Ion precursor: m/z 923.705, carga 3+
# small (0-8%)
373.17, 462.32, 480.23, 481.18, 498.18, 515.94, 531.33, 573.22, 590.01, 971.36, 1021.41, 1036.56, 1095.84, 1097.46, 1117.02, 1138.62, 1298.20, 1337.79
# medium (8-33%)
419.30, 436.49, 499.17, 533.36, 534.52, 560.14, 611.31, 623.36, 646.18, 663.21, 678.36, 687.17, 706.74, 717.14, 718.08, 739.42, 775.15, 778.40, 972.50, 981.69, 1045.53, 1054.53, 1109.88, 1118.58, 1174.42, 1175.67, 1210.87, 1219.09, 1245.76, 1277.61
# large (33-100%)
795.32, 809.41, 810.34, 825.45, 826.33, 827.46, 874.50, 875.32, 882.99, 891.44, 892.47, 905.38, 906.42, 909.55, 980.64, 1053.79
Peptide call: SSSASNEFVPNTSDNNNN(deam)SN(deam)NHNM(ox)R (confidence 0.10); else SSSASNEFVPNTSDNN(deam)NNSN(deam)NHNM(ox)R (confidence 0.10); else SSSASNEFVPNTSDN(deam)NNNSN(deam)NHNM(ox)R (confidence 0.10); else SSSASNEFVPNTSDNNN(deam)NSN(deam)NHNM(ox)R (confidence 0.05)
Positional isomers that this scan does not fully resolve.
Interpreted peaks, assuming the first: y3-NH3 (419.30), y4 (573.22), b12^2 (611.31), b13-H2O^2 or b7-NH3 (646.18), b7 (663.21), y5 (687.17), y13^2 (775.15), y14^2 (825.45), b16^2 (826.33), b17-H2O^2 (874.50), b9-H2O (891.44), b9-H2O M+1 (892.47), b9 (909.55), y17-H2O^2 (971.36), y17^2 (980.64), y18^2 (1053.79), y9 or y19^2 (1118.58), y20^2 (1175.67), y21^2 (1219.09), y22-H2O^2 (1245.76)

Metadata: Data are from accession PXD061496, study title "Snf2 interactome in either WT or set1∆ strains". Sample source (organism): Saccharomyces cerevisiae. Recorded for this sample: material: Snf2-GFP affinity purification; extract: GFP nanobody pull-down, in-gel trypsin digest. The peptides result from digestion with trypsin. The instrument was Orbitrap Fusion. MS2 resolution: low (0.5 m/z tolerance).